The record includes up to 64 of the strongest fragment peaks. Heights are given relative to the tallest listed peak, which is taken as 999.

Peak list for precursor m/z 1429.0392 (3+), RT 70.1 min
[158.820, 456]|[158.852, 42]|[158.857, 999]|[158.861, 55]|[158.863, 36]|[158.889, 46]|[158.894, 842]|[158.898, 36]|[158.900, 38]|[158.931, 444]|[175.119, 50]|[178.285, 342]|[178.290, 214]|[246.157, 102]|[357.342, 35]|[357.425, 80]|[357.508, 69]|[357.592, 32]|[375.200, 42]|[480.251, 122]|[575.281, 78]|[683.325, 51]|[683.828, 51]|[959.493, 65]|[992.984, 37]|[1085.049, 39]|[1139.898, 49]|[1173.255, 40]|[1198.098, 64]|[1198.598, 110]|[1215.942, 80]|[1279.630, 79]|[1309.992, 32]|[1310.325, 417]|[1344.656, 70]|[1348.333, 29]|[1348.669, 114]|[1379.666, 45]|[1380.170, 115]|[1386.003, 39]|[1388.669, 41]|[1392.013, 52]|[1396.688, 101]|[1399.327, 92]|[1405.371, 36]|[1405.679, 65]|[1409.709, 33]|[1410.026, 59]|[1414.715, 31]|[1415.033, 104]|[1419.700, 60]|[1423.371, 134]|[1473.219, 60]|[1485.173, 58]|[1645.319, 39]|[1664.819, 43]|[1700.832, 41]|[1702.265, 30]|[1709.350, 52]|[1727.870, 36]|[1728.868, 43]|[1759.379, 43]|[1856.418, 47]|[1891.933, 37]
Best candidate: R(+14.02)IE(+14.02)DGINQVQC(+57.02)SVAEYPEAITYLLEQYDRVEAEEAR
ID confidence: 10%
Other possibilities: RIE(+14.02)D(+14.02)GINQVQC(+57.02)SVAEYPEAITYLLEQYDRVEAEEAR 10%; R(+14.02)IED(+14.02)GINQVQC(+57.02)SVAEYPEAITYLLEQYDRVEAEEAR 5%
Measured neutral mass: 4284.096 Da
Ions assigned, assuming the first:
175.119  y1+
246.157  y2+
375.200  y3+
480.251  y8++
575.281  y5+
683.325  y11++
683.828  y11++ isotope
959.493  y8+
992.984  y16++
1085.049  y18++
1198.098  y20++
1198.598  y20++ isotope
1279.630  y21++
1379.666  y23++
1380.170  y23++ isotope

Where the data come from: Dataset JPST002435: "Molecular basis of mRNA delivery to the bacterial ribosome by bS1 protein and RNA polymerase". Source organism: Escherichia coli. Recorded for this sample: fraction: peptide SEC fraction 5. Enzyme: trypsin. The instrument in this experiment was Orbitrap Fusion Lumos; ions were fragmented by HCD.